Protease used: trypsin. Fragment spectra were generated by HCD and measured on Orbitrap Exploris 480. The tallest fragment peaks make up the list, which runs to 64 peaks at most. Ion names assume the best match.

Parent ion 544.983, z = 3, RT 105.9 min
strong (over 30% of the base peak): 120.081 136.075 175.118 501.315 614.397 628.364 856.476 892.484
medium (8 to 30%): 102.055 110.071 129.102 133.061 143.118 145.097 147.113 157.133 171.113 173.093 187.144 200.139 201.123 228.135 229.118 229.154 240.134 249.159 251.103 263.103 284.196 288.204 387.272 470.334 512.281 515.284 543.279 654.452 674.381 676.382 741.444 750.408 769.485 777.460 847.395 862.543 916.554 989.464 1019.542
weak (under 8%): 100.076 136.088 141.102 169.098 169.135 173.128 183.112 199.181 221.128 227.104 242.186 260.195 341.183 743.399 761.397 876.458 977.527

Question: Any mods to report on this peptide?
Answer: No reportable modification.

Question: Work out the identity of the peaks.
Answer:
* 175.118 = y1
* 288.204 = y2
* 387.272 = y3
* 501.315 = y4
* 614.397 = y5
* 777.460 = y6
* 892.484 = y7
* 242.186 = b2
* 515.284 = b5
* 628.364 = b6
* 741.444 = b7
* 856.476 = b8
* 1019.542 = b9
* 143.118 = internal GL-CO
* 171.113 = internal GL
* 200.139 = internal LN-CO
* 201.123 = internal ID-CO
* 228.135 = internal LN
* 229.118 = internal ID
* 284.196 = internal GLI
* 102.055 = immonium E
* 136.075 = immonium Y

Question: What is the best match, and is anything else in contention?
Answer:
- LKESGLIDYLNVIR	high